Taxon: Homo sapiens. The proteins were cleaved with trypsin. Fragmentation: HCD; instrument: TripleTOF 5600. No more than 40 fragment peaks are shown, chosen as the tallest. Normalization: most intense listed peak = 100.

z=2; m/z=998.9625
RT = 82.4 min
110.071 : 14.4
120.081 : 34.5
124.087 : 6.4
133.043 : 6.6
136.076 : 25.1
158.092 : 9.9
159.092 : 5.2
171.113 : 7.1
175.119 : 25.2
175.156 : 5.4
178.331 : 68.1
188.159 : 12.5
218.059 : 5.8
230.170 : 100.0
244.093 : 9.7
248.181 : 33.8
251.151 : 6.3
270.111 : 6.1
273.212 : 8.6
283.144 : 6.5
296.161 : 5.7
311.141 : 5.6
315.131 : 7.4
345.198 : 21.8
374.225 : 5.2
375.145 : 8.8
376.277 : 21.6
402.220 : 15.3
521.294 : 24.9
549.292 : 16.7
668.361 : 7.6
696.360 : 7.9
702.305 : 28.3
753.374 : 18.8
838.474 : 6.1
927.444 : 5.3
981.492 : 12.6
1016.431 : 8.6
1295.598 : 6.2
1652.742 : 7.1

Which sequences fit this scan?
(tmt)-DGFFGLDQADYFGC(cam)R - 99%

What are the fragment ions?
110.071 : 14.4 unassigned
120.081 : 34.5 immonium F
124.087 : 6.4 unassigned
133.043 : 6.6 immonium C(cam)
136.076 : 25.1 immonium Y
158.092 : 9.9 y1-NH3+
159.092 : 5.2 unassigned
171.113 : 7.1 GL internal
175.119 : 25.2 y1+
175.156 : 5.4 unassigned
178.331 : 68.1 unassigned
188.159 : 12.5 unassigned
218.059 : 5.8 GC(cam) internal
230.170 : 100.0 cleaved tag
244.093 : 9.7 DQ internal
248.181 : 33.8 unassigned
251.151 : 6.3 unassigned
270.111 : 6.1 unassigned
273.212 : 8.6 unassigned
283.144 : 6.5 YF-CO internal
296.161 : 5.7 unassigned
311.141 : 5.6 YF internal
315.131 : 7.4 DQA internal
345.198 : 21.8 b1+
374.225 : 5.2 a2+
375.145 : 8.8 y3-NH3+
376.277 : 21.6 unassigned
402.220 : 15.3 b2+
521.294 : 24.9 a3+
549.292 : 16.7 b3+
668.361 : 7.6 a4+
696.360 : 7.9 b4+
702.305 : 28.3 y5+
753.374 : 18.8 b5+
838.474 : 6.1 unassigned
927.444 : 5.3 unassigned
981.492 : 12.6 b7+
1016.431 : 8.6 y8+
1295.598 : 6.2 b10+
1652.742 : 7.1 y14+